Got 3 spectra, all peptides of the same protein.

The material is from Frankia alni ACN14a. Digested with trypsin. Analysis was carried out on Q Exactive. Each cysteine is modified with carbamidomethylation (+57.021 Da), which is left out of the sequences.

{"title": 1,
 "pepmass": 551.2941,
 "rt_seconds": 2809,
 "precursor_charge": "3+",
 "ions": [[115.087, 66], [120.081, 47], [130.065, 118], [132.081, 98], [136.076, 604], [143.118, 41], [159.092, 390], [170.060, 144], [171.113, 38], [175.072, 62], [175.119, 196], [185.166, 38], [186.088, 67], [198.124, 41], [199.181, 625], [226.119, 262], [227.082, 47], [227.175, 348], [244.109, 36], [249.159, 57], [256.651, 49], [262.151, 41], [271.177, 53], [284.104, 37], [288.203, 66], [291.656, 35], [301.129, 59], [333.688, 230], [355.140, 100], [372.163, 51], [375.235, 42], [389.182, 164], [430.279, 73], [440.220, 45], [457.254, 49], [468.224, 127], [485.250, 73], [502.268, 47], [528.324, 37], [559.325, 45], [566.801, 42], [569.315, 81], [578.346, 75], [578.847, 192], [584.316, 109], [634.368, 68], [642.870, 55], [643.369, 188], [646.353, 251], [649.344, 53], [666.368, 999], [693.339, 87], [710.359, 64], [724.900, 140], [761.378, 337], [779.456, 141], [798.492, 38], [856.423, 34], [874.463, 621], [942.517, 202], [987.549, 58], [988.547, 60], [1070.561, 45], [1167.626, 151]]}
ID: WGGALPQYLPGHLSR
P(correct): 99%
Marked peaks:
mz,ion
666.368,y6
136.076,immonium Y
159.092,immonium W
226.119,internal PQ
333.688,y6++
942.517,y8
175.119,y1
389.182,internal PQY
1167.626,y10
779.456,y7
584.316,y10++
693.339,b7-NH3
569.315,y5
485.250,b5
186.088,internal GGA
710.359,b7
301.129,b3
649.344,y6-NH3
372.163,b4
256.651,y4++
457.254,a5
502.268,internal LPQY
375.235,y3
198.124,internal PQ-CO
262.151,y2
244.109,b2

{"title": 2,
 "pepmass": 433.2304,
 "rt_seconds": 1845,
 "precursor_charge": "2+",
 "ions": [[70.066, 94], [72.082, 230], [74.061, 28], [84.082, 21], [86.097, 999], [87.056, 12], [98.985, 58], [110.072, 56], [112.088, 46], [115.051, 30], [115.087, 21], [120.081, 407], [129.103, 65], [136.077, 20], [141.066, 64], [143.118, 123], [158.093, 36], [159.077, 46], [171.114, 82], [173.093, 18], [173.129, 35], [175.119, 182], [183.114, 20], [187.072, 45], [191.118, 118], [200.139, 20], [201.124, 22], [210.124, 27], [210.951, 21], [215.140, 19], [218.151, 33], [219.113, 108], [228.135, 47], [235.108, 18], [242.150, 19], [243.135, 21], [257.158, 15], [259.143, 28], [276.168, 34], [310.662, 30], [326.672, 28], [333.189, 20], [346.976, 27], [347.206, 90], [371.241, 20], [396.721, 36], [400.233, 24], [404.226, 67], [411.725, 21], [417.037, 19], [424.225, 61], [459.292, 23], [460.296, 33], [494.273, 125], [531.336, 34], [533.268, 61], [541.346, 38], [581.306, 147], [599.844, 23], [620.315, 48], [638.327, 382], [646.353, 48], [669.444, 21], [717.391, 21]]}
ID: GGLGSFATR
P(correct): 99%
Marked peaks:
mz,ion
86.097,immonium L/I
120.081,immonium F
638.327,y6
175.119,y1
581.306,y5
494.273,y4
143.118,internal GL-CO
191.118,internal FA-CO
219.113,internal FA
347.206,y3
171.114,internal GL
424.225,precursor-H2O++
620.315,y6-H2O
228.135,b3
112.088,immonium R-NH3
158.093,y1-NH3
276.168,y2
115.051,b2
310.662,y6-H2O++
259.143,y2-NH3
74.061,immonium T
210.124,b3-H2O
200.139,a3
173.093,internal AT
235.108,internal SF
87.056,a2

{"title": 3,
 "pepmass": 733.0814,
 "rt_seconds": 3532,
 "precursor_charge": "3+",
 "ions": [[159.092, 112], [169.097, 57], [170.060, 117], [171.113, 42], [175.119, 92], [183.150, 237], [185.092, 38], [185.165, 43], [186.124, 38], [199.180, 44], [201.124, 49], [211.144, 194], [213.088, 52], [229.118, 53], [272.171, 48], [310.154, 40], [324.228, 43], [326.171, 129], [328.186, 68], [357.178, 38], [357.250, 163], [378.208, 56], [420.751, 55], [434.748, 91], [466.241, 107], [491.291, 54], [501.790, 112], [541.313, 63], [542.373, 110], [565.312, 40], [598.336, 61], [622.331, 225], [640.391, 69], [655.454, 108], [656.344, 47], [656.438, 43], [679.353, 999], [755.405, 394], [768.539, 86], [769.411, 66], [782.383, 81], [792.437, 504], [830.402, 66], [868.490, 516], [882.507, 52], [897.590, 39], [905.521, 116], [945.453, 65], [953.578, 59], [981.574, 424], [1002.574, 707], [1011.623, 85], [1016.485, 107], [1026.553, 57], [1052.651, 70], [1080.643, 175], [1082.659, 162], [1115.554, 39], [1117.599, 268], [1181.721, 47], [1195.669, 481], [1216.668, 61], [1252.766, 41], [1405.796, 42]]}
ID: VGREVVDLLVDPLLGGVYAGR
P(correct): 99%
Marked peaks:
mz,ion
679.353,y7
1002.574,y10
868.490,b8
792.437,y8
1195.669,b11
981.574,b9
755.405,b7
1117.599,y11
183.150,internal PL-CO
622.331,y6
211.144,internal PL
1080.643,b10
326.171,internal DPL
905.521,y9
501.790,y10++
466.241,y4
175.119,y1
434.748,b8++
1052.651,a10
328.186,internal EVV
541.313,b5
598.336,b11++
1216.668,y12
953.578,a9
378.208,b7++
491.291,b9++
229.118,internal EV
213.088,internal DP
201.124,internal EV-CO
324.228,internal PLL
171.113,internal LG
1405.796,b13
565.312,y5
185.092,internal DP-CO
Probable second peptide in the scan: WPAVQEAYAVANELLGKPIK, charge 3, m/z 733.07; its peaks: y3 357.250, y6 655.454, y7 768.539, b7 782.383, b8 945.453, y9 1011.623, b9 1016.485, y10 1082.659, b10 1115.554, y11 1181.721, y12 1252.766

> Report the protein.
Coproporphyrinogen III oxidase (hemG, Q0RNY4).

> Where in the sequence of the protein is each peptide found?
VGREVVDLLVDPLLGGVYAGR (148-168), GGLGSFATR (219-227), WGGALPQYLPGHLSR (400-414).

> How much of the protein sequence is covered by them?
45 of 495 amino acid residues (9%).